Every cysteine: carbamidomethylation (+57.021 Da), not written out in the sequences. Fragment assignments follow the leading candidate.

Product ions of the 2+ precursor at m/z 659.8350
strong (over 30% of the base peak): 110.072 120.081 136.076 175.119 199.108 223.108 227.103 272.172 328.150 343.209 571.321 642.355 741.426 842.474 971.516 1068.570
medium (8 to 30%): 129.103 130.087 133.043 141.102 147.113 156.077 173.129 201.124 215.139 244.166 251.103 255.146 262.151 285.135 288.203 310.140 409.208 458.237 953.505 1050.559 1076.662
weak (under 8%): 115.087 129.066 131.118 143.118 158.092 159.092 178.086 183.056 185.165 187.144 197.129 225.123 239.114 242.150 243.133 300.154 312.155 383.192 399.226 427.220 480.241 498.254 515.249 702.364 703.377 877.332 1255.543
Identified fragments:
136.076  Imm-Y
158.092  y(1)-NH3
173.129  TV-CO internal
175.119  y(1)
199.108  PE-CO internal
201.124  TV internal
223.108  a(2)
227.103  PE internal
251.103  b(2)
255.146  y(2)-NH3
272.172  y(2)
300.154  ALD internal
310.140  PET-H2O internal
328.150  PET internal
343.209  y(3)
399.226  VALD internal
427.220  PETV internal
458.237  y(4)
498.254  PETVA internal
571.321  y(5)
642.355  y(6)
741.426  y(7)
842.474  y(8)
953.505  y(9)-H2O
971.516  y(9)
1050.559  y(10)-H2O
1068.570  y(10)
Assignment: SYPETVALDAPR [high]
Modifications: none; Chemical formula: C58H91N15O20; Theoretical neutral mass: 1317.6565 Da; Precursor error: -0.8 ppm; Share of listed intensity explained: 73%; Backbone bonds with an ion: 10 of 11; From protein: SFRICE_001244 (LOC118271247, A0A2H1V8B2); Position in protein: 308-319; Taxon: Spodoptera frugiperda

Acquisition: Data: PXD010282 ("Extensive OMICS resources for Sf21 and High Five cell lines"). Species in the dataset: Spodoptera frugiperda and Trichoplusia ni. The sample: strain: Sf21; material: cells; extract: tryptic peptides, high pH reversed-phase prefractionated; method: MaxQuant Andromeda peak list, HCD FTMS. Protease for the digest: trypsin. Where isotope peaks gave a fragment's charge, it was converted to its singly charged m/z.